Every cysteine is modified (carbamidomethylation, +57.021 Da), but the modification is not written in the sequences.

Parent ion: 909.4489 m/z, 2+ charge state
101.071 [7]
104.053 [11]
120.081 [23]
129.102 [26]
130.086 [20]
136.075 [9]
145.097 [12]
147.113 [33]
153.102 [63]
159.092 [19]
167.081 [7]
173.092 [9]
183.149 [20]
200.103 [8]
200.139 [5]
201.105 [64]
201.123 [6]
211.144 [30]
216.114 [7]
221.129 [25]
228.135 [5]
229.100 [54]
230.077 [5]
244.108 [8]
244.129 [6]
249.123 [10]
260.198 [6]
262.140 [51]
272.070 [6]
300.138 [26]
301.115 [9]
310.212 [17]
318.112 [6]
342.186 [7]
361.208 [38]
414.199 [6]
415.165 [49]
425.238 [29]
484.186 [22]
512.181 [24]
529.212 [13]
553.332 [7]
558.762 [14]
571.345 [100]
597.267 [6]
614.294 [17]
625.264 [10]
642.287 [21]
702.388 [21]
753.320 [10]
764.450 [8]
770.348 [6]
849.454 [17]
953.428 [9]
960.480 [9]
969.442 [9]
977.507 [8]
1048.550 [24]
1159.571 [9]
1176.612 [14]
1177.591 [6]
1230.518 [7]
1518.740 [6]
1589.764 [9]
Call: PMADNLQAQFMPLVDK - high
Modifications: none
Elemental formula: C80H128N20O24S2
Precursor error: -1.1 ppm
Backbone bonds with an ion: 13 of 15
From protein: Type-4 ice-structuring protein LS-12 (AFP4, B9EPP5)
Protein positions: 96-111
Residues the ladder does not order: P1-M2, P12-L13
Annotated peaks: 147.113 = y1, 262.140 = y2, 361.208 = y3, 571.345 = y5, 702.388 = y6, 849.454 = y7, 977.507 = y8, 1048.550 = y9, 1176.612 = y10, 1518.740 = y13, 229.100 = b2, 300.138 = b3, 415.165 = b4, 529.212 = b5, 642.287 = b6, 770.348 = b7, 969.442 = b9, 129.102 = y1-H2O, 130.086 = y1-NH3, 244.129 = y2-H2O, 553.332 = y5-H2O, 960.480 = y8-NH3, 1159.571 = y10-NH3, 512.181 = b5-NH3, 625.264 = b6-NH3, 753.320 = b7-NH3, 1230.518 = b11-NH3, 201.105 = a2, 614.294 = a6, 183.149 = int(PL-CO), 200.103 = int(QA), 200.139 = int(NL-CO), 211.144 = int(PL), 228.135 = int(NL), 230.077 = int(DN), 301.115 = int(ADN), 310.212 = int(PLV), 318.112 = int(MAD), 342.186 = int(MPL), 414.199 = int(ADNL), 425.238 = int(PLVD), 101.071 = imm. Q, 104.053 = imm. M, 120.081 = imm. F

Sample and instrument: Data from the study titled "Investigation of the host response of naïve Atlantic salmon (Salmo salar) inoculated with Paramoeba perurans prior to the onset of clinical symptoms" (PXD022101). The sample originates from Salmo salar. Proteolytic enzyme: trypsin. MS2 spectra: HCD, acquired on Q Exactive.